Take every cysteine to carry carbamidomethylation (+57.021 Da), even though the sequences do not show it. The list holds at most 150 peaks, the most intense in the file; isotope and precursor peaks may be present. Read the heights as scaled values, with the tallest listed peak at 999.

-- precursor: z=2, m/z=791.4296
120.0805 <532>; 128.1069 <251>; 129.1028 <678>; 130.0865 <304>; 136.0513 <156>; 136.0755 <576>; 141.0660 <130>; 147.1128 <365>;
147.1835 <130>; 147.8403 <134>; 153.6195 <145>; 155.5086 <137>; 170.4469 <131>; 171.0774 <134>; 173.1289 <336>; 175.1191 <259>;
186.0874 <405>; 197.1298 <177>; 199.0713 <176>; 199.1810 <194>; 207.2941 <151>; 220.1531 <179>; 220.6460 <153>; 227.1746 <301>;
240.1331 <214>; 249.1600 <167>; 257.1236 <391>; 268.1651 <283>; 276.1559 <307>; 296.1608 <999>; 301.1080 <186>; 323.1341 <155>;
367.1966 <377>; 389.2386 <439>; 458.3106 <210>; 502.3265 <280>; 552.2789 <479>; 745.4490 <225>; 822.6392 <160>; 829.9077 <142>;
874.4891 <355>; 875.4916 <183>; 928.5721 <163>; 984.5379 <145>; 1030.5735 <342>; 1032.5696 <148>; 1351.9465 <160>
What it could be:
1) (pyro)-QIAANAGVEGSVIIEK (secure)
Theoretical neutral mass: 1580.8410 Da
Precursor mass error: +2.3 ppm
Explained intensity: 49%
Bond coverage: 9 of 15
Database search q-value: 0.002
Peaks accounted for: 129.1028 -> y1-18, 130.0865 -> y1-17, 147.1128 -> y1, 197.1298 -> a2, 257.1236 -> AAN internal, 268.1651 -> a3, 276.1559 -> y2, 296.1608 -> b3, 367.1966 -> b4, 389.2386 -> y3, 502.3265 -> y4, 552.2789 -> b6, 745.4490 -> y7, 874.4891 -> y8, 875.4916 -> y8 iso1, 1030.5735 -> y10

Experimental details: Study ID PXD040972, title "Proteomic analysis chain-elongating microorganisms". Recorded for this sample: organism: Clostridium kluyveri-dominated enrichment culture; material: cell pellet; medium: mineral medium. Digestion enzyme: trypsin. The measurements used Q Exactive as the mass spectrometer and HCD for fragmentation.